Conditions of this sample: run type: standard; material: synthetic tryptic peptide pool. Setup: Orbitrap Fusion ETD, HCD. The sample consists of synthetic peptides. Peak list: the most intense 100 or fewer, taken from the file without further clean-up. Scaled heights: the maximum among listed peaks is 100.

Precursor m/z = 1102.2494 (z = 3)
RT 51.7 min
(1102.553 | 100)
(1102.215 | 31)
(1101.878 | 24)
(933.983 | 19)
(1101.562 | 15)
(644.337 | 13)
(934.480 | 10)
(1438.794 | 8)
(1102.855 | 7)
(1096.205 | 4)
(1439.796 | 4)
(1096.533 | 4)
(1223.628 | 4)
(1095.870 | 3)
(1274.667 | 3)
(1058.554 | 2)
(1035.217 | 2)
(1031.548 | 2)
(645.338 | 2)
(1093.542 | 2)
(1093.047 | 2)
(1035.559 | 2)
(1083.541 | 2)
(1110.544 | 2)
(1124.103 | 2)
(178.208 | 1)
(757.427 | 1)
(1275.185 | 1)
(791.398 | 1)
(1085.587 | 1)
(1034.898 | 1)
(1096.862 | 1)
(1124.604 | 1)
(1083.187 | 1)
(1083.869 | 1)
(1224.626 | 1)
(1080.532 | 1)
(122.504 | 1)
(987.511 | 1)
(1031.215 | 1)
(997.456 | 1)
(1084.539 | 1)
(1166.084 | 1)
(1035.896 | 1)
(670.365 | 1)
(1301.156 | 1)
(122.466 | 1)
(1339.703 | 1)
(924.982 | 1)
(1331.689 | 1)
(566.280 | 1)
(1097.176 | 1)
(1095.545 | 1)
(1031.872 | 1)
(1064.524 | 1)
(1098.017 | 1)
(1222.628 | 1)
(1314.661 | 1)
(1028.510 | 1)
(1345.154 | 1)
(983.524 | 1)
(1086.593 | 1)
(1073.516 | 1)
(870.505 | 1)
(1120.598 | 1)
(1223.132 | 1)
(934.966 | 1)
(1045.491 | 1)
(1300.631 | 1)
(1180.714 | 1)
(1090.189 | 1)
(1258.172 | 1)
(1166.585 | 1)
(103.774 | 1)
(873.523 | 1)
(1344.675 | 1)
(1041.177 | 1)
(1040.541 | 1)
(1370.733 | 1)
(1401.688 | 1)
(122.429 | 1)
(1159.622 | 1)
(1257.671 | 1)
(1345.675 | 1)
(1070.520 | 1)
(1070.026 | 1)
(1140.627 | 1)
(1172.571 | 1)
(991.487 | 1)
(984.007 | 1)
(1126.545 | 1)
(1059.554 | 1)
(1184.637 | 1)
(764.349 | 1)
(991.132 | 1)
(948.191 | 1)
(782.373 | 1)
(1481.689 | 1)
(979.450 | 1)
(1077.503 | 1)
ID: EEPPLPQPVAPALVPPAGGDSTVSQLIPGSEVR (90%)
PTMs: none
Calculated mass: 3303.7351 Da
Precursor mass error: -2.6 ppm
Bonds covered: 11 of 32
Peak annotations: [(644.337, "y6"), (757.427, "y7"), (870.505, "y8"), (1085.587, "y10"), (1184.637, "y11"), (933.983, "y19++"), (983.524, "y20++"), (1124.103, "y23++"), (1159.622, "y24++"), (1257.671, "y26++"), (566.280, "b5"), (791.398, "b7"), (987.511, "b9"), (1058.554, "b10"), (1339.703, "b13"), (1438.794, "b14"), (924.982, "y19-H2O++"), (1031.548, "y21-NH3++"), (1040.541, "b10-H2O"), (645.338, "y6 isotope"), (934.480, "y19++ isotope"), (934.966, "y19++ 2nd isotope"), (1059.554, "b10 isotope"), (1086.593, "y10 isotope"), (1124.604, "y23++ isotope"), (1258.172, "y26++ isotope"), (1439.796, "b14 isotope")]